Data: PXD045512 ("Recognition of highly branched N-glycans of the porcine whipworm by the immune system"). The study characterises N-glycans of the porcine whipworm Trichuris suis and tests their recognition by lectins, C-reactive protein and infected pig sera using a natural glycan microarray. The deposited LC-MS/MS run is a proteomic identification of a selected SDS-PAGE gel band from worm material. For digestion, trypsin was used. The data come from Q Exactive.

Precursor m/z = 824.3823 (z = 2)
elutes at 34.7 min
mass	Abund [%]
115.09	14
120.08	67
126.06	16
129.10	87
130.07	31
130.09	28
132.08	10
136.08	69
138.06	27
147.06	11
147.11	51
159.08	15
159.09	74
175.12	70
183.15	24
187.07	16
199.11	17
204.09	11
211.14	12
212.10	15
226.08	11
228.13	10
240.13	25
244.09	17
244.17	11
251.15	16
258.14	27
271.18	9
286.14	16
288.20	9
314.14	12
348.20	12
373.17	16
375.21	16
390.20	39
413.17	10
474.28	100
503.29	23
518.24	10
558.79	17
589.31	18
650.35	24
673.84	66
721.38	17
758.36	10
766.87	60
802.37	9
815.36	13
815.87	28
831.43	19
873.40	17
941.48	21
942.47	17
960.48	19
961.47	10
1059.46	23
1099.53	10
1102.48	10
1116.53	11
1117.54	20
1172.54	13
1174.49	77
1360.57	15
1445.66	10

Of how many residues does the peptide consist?
13 residues.

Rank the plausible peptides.
DADTERELEDWIR
Confidence: confident, 99%

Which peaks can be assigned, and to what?
a(2)	159.08
W immonium	159.09
y(1)	175.12
b(2)	187.07
y(2)-NH3	271.18
y(2)	288.20
y(3)	474.28
y(8) 2+	558.79
y(4)	589.31
y(10) 2+	673.84
y(12)-NH3 2+	758.36
y(12) 2+	766.87
precursor-NH3 2+	815.87
y(7)-H2O	942.47
y(7)	960.48
b(9)	1059.46
b(10)	1174.49
b(11)	1360.57

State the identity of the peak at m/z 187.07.
The peak at m/z 187.07 comes from b(2), that is, the first 2 residues (DA), charge 1+.

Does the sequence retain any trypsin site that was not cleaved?
1: after R6.

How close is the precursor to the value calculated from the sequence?
Expected m/z 824.3841; deviation -2.2 ppm.